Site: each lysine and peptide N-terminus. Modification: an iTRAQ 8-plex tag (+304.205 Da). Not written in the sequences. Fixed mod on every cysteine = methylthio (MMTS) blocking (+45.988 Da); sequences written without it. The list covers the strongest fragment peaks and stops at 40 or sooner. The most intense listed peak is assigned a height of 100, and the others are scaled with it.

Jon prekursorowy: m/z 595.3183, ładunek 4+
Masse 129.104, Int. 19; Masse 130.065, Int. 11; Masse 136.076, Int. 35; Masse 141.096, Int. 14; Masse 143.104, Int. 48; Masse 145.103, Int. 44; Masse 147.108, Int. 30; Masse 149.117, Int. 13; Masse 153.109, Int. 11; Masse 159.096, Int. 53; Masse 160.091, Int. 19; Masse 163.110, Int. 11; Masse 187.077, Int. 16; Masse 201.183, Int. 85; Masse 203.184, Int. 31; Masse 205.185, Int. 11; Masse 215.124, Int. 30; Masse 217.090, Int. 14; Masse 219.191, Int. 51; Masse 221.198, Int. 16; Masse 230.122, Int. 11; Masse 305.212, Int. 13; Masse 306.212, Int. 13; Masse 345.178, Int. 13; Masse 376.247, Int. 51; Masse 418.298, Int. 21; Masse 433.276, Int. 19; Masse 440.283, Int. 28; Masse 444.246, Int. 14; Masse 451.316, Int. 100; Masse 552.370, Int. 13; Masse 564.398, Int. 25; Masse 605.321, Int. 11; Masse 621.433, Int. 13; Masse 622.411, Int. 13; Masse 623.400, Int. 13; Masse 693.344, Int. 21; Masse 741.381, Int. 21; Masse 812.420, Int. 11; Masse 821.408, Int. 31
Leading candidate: GENSWFSTQVDTVATK
Confidence in the match: 90%
Modified residues: only the fixed ones; Formula: C91[13C]14H164N26[15N]2O34; Error: +2.8 ppm; Share of listed intensity explained: 15%; Cleavages seen: 4 of 15; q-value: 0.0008; Source protein: Amino acid transporter heavy chain SLC3A2 (SLC3A2, P08195); Position in protein: 314-329; Precursor neutral mass: 2377.244 Da
Fragment matches: cleaved tag = 305.21, y1 = 451.32, y2 = 552.37, b3 = 605.32, y3 = 623.40

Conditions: The sample originates from Homo sapiens. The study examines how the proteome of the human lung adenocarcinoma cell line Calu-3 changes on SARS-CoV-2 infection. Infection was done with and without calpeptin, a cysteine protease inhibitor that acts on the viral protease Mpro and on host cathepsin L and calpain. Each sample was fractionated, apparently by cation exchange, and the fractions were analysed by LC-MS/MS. Experimental condition: strain: Calu-3; material: cells. Proteolysis: trypsin. Instrument used: TripleTOF 5600.